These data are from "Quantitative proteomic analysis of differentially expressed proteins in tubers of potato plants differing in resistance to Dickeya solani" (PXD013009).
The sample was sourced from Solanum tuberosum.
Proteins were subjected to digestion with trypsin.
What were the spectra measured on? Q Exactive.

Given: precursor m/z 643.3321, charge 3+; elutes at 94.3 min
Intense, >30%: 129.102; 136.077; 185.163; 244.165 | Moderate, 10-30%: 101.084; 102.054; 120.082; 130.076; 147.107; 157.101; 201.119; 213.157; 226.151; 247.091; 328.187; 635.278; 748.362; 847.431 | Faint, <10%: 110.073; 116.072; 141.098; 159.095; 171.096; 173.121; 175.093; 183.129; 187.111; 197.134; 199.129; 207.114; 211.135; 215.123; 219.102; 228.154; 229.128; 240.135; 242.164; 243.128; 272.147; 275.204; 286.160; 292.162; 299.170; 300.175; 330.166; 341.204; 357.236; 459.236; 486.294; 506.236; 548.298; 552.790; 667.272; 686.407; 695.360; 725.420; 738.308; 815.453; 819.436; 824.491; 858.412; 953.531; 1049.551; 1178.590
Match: LVDMYKEAYESIEIPK (very high, 99%)
Modifications: none
Formula: C88H138N18O28S
Monoisotopic mass: 1926.9649 Da
Error: +5.0 ppm
Neutral mass: 1926.974 Da
Residues the ladder does not order: L1-V2, M4-K6, A8-Y9, S11-I12, E13-I14, P15-K16
Labelled peaks:
- Imm-E, 102.05
- y1-H2O, 129.10
- Imm-Y, 136.08
- a2, 185.16
- b2, 213.16
- y2, 244.17
- b3, 328.19
- int ESI, 330.17
- y4, 486.29
- y6, 686.41
- y7, 815.45
- y14++, 858.41
- y9, 1049.55
- y10, 1178.59